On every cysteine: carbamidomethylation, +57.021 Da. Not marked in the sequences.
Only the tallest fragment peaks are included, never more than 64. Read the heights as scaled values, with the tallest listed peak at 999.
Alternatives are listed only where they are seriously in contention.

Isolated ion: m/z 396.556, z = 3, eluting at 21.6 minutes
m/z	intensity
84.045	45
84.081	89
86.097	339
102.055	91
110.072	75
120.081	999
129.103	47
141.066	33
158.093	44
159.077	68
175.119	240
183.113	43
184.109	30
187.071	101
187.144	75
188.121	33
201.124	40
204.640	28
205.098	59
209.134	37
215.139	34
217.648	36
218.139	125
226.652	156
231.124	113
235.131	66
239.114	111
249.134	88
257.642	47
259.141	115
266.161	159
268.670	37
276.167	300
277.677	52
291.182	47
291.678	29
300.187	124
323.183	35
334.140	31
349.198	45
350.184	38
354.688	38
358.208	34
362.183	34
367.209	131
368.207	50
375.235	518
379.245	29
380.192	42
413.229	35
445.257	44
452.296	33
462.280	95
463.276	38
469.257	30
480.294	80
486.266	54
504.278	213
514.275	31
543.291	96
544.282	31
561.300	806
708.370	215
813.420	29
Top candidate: KHTIFGEVTR [0.99]
Elemental formula: C53H86N16O15
Explained intensity: 80%
Protein: Peptidyl-prolyl cis-trans isomerase (fkpA, Q0RB00)
Protein positions: 131-140
Organism: Frankia alni
Measured neutral mass: 1186.646 Da
Residues the ladder does not order: K1-H2
Annotation: {"84.045": "imm E-H2O", "84.081": "imm K-NH3", "86.097": "imm L/I", "102.055": "imm E", "110.072": "imm H", "120.081": "imm F", "158.093": "y1-NH3+", "159.077": "internal-GE-CO", "175.119": "y1+", "183.113": "internal-VT-H2O", "184.109": "b3++", "187.071": "internal-GE", "187.144": "internal-TI-CO", "188.121": "y3++", "201.124": "internal-VT", "205.098": "internal-FG", "215.139": "internal-TI", "239.114": "internal-HT", "249.134": "b2-NH3+", "259.141": "y2-NH3+", "266.161": "b2+", "276.167": "y2+", "334.140": "internal-FGE", "349.198": "b3-H2O+", "350.184": "b3-NH3+", "354.688": "y6++", "358.208": "y3-NH3+", "367.209": "b3+", "375.235": "y3+", "452.296": "a4+", "462.280": "b4-H2O+", "480.294": "b4+", "486.266": "y4-H2O+", "504.278": "y4+", "543.291": "y5-H2O+", "561.300": "y5+", "708.370": "y6+", "813.420": "b7+"}

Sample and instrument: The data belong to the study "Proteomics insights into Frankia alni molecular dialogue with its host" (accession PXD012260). The origin of the sample is Frankia alni ACN14a. Peptides were generated by digestion with trypsin. Acquired on Q Exactive.